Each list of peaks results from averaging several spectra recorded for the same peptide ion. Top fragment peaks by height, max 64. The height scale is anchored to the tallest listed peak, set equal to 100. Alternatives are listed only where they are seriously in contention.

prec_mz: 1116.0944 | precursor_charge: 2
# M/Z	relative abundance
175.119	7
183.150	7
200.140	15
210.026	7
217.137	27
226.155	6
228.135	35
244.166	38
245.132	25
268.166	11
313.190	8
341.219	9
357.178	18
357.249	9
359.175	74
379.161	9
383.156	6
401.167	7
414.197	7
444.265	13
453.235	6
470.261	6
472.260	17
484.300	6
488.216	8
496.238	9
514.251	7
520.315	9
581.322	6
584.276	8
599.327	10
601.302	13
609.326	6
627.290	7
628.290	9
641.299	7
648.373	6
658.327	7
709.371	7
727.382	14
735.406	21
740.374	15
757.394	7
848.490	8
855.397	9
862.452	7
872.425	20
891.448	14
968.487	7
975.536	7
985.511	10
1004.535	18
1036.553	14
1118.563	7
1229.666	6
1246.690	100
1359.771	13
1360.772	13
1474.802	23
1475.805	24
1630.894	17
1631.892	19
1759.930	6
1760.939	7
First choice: MVNLEGVEIPLGMISQYLPK [probable]
Monoisotopic mass: 2230.1741 Da; Matched intensity: 38%; Bonds covered: 9 of 19; Residues the ladder does not order: M1-E8, P10-L11, G12-M13, P19-K20
Assigned peaks: 226.155 y2-H2O, 244.166 y2, 268.166 internal PLG, 357.178 internal NLE, 357.249 y3, 379.161 internal SQY, 414.197 internal NLEG, 520.315 y4, 599.327 internal PLGMIS, 648.373 y5, 735.406 y6, 848.490 y7, 855.397 b8-NH3, 872.425 b8, 968.487 b9-NH3, 985.511 b9, 1036.553 y9, 1229.666 y11-NH3, 1246.690 y11, 1359.771 y12, 1360.772 y12 isotope

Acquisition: Origin (species): Escherichia coli. Fragmentation by HCD.